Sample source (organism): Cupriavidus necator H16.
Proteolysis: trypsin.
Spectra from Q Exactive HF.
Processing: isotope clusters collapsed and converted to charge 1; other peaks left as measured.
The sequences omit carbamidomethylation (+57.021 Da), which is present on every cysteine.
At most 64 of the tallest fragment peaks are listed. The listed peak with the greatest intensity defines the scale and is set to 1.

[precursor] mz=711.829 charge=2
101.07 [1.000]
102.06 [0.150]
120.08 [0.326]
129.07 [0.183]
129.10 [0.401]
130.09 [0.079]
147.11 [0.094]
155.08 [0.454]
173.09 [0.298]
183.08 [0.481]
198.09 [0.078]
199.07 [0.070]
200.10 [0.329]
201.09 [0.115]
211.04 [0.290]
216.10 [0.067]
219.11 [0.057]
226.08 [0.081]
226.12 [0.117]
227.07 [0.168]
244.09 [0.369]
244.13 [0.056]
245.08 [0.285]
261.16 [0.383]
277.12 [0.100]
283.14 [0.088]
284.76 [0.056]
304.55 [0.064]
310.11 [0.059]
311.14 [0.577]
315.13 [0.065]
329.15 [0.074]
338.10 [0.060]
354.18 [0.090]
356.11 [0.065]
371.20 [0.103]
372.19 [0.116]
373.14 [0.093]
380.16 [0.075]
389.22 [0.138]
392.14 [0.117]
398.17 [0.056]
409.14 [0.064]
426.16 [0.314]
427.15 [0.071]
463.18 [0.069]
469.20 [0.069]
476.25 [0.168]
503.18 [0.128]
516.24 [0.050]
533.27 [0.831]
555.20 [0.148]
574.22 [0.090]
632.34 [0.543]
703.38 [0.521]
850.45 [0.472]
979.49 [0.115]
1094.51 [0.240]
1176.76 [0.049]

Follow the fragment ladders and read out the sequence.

Precursor m/z 711.829, charge 2+, neutral mass 1421.643 Da.

y series, reading in from the C-terminus, initial value water plus a proton (19.018):
y1 147.11: +128.09 = K
y2 261.16: +114.05 = N
y3 389.22: +128.06 = Q
y4 476.25: +87.03 = S
y5 533.27: +57.02 = G
y6 632.34: +99.07 = V
y7 703.38: +71.04 = A
y8 850.45: +147.07 = F
y9 979.49: +129.04 = E
y10 1094.51: +115.02 = D
What remains between the final y ion and the whole peptide (MH+)? 328.14 = unidentified residues

b series, read from the N-terminus, beginning at a proton (1.007):
b2 201.09: +200.08 = a gap (could be A + E, in either order)
b3 329.15: +128.06 = Q

That gives (200.08 Da)QDEFAVGSQNK; these steps do not settle the rest.

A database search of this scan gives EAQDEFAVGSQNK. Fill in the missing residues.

200.08 Da is EA, whose residues add up to 200.080.
The peptide's calculated mass is 1421.642 Da.

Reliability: high, 99%
Peak assignments: Q immonium 101.07, a(1)+ 102.06, F immonium 120.08, y(1)-H2O+ 129.10, y(1)-NH3+ 130.09, y(1)+ 147.11, a(2)+ 173.09, b(2)-H2O+ 183.08, internal SQ-H2O 198.09, internal AQ 200.10, b(2)+ 201.09, internal SQ 216.10, internal FA 219.11, internal DE-H2O 227.07, internal QD 244.09, y(2)-NH3+ 244.13, internal DE 245.08, y(2)+ 261.16, internal EF 277.12, b(3)-H2O+ 311.14, internal AQD 315.13, b(3)+ 329.15, y(3)-H2O+ 371.20, y(3)-NH3+ 372.19, internal QDE 373.14, y(3)+ 389.22, internal DEF 392.14, b(4)-H2O+ 426.16, b(4)-NH3+ 427.15, internal DEFA 463.18, y(4)+ 476.25, y(5)-NH3+ 516.24, y(5)+ 533.27, b(5)-H2O+ 555.20, y(6)+ 632.34, y(7)+ 703.38, y(8)+ 850.45, y(9)+ 979.49, y(10)+ 1094.51